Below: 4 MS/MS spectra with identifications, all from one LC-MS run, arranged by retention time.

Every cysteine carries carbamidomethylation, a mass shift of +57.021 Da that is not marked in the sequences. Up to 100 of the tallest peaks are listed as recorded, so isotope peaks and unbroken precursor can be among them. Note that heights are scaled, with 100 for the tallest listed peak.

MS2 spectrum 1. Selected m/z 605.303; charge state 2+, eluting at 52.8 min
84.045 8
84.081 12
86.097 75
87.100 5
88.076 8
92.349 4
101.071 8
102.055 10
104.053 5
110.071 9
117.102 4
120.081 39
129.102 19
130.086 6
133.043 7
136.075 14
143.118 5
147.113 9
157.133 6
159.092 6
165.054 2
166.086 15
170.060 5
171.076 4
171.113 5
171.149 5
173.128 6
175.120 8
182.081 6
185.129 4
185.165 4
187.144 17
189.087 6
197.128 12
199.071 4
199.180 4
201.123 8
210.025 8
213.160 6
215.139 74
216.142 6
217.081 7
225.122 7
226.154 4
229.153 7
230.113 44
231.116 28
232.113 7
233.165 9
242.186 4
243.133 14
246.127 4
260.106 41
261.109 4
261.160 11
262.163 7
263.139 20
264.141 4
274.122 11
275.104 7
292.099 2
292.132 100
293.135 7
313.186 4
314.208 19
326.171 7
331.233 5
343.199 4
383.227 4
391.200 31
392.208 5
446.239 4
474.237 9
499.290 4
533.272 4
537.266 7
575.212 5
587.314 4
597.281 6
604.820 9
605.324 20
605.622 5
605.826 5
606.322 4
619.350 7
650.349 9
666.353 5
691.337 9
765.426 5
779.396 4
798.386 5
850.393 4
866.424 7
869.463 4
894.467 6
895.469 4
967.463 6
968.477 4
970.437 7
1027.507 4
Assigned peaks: 84.045 Imm-E-H2O, 84.081 Imm-K-NH3, 86.097 Imm-L/I, 87.100 Imm-L/I iso1, 102.055 a1, 120.081 Imm-F, 166.086 y1, 215.139 a2, 216.142 a2 iso1, 225.122 b2-H2O, 243.133 b2, 326.171 b3-H2O, 537.266 y4, 650.349 y5, 779.396 y6, 866.424 y7, 967.463 y8
Match: ELTSELKENF, 85%; something unlisted, 15%
Modifications: none
Taxon: Homo sapiens
Cleavage: one end was not made by the enzyme

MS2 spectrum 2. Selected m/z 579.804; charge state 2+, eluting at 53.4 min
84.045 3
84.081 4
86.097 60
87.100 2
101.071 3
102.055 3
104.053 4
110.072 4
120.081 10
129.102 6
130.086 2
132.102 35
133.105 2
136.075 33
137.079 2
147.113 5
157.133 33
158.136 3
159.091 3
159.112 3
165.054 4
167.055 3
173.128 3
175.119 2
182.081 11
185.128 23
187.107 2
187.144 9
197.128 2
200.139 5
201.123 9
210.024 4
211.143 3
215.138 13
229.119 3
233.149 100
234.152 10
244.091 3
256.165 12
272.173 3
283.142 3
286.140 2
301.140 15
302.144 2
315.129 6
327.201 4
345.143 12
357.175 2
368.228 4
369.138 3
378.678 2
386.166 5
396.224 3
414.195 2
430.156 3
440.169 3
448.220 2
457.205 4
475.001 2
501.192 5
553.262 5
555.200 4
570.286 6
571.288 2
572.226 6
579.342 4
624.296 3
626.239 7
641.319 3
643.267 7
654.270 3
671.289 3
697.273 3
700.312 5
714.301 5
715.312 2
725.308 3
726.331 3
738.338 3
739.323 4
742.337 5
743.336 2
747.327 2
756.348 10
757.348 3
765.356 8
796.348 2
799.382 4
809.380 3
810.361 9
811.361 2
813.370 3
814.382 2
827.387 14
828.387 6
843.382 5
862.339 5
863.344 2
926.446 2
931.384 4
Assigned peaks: 84.045 Imm-E-H2O, 86.097 Imm-L/I, 87.100 Imm-L/I iso1, 102.055 Imm-E, 132.102 y1, 133.105 y1 iso1, 157.133 a2, 158.136 a2 iso1, 173.128 int VT-CO, 185.128 b2, 201.123 int VT, 215.138 y2-H2O, 233.149 y2, 234.152 y2 iso1, 244.091 int NE, 256.165 b3, 286.140 int DAV, 315.129 int ANE, 327.201 b4, 357.175 int ADAV, 386.166 int AANE, 430.156 int NEAD, 553.262 b6-NH3, 570.286 b6, 571.288 b6 iso1, 624.296 b7-NH3, 641.319 b7, 738.338 b8-H2O, 739.323 b8-NH3, 756.348 b8, 757.348 b8 iso1, 809.380 b9-H2O, 810.361 b9-NH3, 811.361 b9-NH3 iso1, 827.387 b9, 828.387 b9 iso1
Match: AIAANEADAVTL, 99%
Modifications: none
Taxon: Homo sapiens
Cleavage: one end was not made by the enzyme

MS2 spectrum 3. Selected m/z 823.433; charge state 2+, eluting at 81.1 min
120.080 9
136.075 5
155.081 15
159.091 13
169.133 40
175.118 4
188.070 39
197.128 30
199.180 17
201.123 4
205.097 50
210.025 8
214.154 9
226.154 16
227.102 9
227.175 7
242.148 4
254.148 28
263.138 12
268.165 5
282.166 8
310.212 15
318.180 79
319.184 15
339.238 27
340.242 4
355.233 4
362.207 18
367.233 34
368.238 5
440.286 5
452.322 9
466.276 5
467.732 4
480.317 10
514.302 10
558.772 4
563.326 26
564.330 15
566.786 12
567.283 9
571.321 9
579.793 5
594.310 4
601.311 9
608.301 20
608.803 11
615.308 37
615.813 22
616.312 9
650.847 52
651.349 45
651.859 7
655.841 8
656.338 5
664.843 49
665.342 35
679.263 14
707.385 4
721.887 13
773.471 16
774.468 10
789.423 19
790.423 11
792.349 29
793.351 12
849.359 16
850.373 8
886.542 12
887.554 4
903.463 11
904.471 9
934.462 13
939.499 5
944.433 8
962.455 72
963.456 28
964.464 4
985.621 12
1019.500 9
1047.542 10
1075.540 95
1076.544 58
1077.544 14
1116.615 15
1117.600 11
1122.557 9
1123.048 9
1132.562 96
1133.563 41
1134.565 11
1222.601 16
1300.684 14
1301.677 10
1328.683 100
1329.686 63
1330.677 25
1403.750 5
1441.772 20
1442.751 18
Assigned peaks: 155.081 b2, 159.091 Imm-W, 169.133 int PV-CO, 197.128 int PV, 199.180 int IL-CO, 205.097 y1, 227.102 int PE, 227.175 int IL, 254.148 int GPV, 268.165 int LGP, 310.212 int PVI, 318.180 y2, 319.184 y2 iso1, 367.233 int LGPV, 368.238 int LGPV iso1, 514.302 y4, 566.786 b11++, 567.283 b11++ iso1, 571.321 y5, 615.308 b12++, 615.813 b12++ iso1, 616.312 b12++ iso2, 655.841 b13-H2O++, 656.338 b13-H2O++ iso1, 664.843 b13++, 665.342 b13++ iso1, 679.263 b6, 792.349 b7, 793.351 b7 iso1, 849.359 b8, 934.462 a9, 944.433 b9-H2O, 962.455 b9, 963.456 b9 iso1, 964.464 b9 iso2, 1047.542 a10, 1075.540 b10, 1076.544 b10 iso1, 1077.544 b10 iso2, 1132.562 b11, 1133.563 b11 iso1, 1134.565 b11 iso2, 1300.684 a13, 1301.677 a13 iso1, 1328.683 b13, 1329.686 b13 iso1, 1441.772 b14
Match: GPEEEHLGILGPVIW, 99%
Modifications: none
Taxon: Homo sapiens
Cleavage: one end was not made by the enzyme

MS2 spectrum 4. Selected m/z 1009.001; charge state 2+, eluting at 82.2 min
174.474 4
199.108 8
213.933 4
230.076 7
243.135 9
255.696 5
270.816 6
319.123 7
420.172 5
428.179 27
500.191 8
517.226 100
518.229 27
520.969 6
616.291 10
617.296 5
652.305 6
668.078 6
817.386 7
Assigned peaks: 199.108 int PT, 230.076 int ND, 243.135 b2, 319.123 y3, 420.172 y4, 428.179 int PTND, 500.191 y5-NH3, 517.226 y5, 518.229 y5 iso1, 616.291 y6, 617.296 y6 iso1
Match: ELLTQPGDWTLFVPTNDA, 90%
Modifications: none
Taxon: Homo sapiens
Cleavage: one end was not made by the enzyme

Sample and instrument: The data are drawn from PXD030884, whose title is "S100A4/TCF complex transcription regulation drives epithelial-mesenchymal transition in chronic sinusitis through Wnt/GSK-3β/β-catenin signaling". The sample was prepared from Homo sapiens. Tissue proteins digested in solution with trypsin after DTT reduction and iodoacetamide alkylation, C18 cleanup; EASY-nLC 1000 C18 nanoLC, 90 min gradient, Q Exactive Plus Orbitrap, data-dependent top-10 HCD, label-free MaxQuant quantification. The sample: material: nasal mucosa tissue; clinical group: chronic rhinosinusitis. Protease used: trypsin. The spectra were recorded with HCD fragmentation.